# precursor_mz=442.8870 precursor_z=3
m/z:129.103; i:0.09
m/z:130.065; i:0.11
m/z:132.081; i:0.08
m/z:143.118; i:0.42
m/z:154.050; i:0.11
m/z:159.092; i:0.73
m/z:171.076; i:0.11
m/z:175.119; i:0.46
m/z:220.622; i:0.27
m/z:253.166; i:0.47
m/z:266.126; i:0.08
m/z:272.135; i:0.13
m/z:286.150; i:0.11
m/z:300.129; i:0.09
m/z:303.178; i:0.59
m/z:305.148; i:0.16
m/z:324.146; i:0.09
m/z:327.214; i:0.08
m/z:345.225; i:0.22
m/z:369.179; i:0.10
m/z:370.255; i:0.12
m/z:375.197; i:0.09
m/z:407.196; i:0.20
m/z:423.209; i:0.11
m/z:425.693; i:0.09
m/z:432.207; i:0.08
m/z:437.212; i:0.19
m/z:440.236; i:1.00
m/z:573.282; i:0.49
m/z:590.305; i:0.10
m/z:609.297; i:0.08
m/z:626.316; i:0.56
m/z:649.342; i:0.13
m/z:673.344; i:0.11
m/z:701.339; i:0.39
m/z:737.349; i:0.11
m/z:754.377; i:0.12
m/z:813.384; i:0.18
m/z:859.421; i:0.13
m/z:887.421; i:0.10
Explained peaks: 175.119 = y1+ +R, 303.178 = y2+ +Q, 440.236 = y3+ +H, 220.622 = y3++, 626.316 = y4+ +W, 754.377 = y5+ +Q, 327.214 = b2+ +[+57.0215]-IR, 573.282 = b4+ +DM, 701.339 = b5+ +Q, 887.421 = b6+ +W, 286.150 = y2-NH3+, 423.209 = y3-NH3+, 305.148 = y4-NH3++, 737.349 = y5-NH3+, 369.179 = y5-NH3++, 143.118 = a1+, 673.344 = a5+, 859.421 = a6+, 437.212 = parent-NH3+++, 266.126 = int. HQ, 272.135 = int. RD, 324.146 = int. WH, 159.092 = imm W
Sequence: [+57.0215]-IRDMQWHQR - 65%; alternatively IRD[+57.0215]MQWHQR - 5%

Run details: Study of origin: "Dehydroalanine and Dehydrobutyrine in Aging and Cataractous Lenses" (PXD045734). Organism of origin: Homo sapiens. The sample: material: lens fiber cells; extract: urea-insoluble fraction. The digest was prepared with trypsin. Instrument = Q Exactive; fragmentation = HCD.